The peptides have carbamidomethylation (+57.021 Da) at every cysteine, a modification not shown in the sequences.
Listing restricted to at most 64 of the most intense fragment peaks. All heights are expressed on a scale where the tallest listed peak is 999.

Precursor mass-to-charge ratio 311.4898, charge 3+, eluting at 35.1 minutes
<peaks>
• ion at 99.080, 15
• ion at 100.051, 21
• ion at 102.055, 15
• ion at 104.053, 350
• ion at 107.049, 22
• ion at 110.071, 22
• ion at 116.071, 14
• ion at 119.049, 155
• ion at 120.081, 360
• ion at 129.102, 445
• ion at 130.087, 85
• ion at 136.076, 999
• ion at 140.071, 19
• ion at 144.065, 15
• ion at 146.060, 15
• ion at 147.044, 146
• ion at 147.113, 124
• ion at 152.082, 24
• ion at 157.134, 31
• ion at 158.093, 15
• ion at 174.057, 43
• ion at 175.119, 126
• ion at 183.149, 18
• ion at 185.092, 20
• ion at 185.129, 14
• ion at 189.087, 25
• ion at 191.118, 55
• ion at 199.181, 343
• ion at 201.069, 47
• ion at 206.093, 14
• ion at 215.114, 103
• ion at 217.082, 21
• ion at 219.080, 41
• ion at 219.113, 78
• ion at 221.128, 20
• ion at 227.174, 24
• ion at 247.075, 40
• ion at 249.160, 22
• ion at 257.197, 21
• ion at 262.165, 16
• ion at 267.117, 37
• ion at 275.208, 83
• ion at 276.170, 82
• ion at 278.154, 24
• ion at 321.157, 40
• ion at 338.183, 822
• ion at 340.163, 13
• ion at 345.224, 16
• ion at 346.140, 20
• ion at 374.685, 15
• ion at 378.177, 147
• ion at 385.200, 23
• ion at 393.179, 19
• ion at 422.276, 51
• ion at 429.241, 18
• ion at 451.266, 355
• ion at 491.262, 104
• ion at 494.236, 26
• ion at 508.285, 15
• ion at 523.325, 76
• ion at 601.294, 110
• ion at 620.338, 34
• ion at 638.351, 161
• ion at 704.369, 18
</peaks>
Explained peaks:
y1 +K 147.113
y2 +K 275.208
y3 +F 422.276
y4 +T 523.325
y4 2+ 262.165
y5 +D 638.351
y6 2+ +M 385.200
y1-H2O 129.102
y1-NH3 130.087
y2-H2O 257.197
y5-H2O 620.338
a2 267.117
imm(M) 104.053
imm(F) 120.081
imm(Y) 136.076
Assignment: YMDTFKK (prob. 99%)
Mods: none | Elemental formula: C43H65N9O12S | Theoretical neutral mass: 931.4473 Da | Bonds covered: 6 of 6 | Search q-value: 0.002

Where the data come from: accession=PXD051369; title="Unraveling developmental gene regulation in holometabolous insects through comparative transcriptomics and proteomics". The sample originates from Bombyx mori. The sample: material: whole animal; time: egg, freshly laid (white); stage: egg. Enzyme: trypsin. These are HCD spectra acquired on Orbitrap Exploris 480.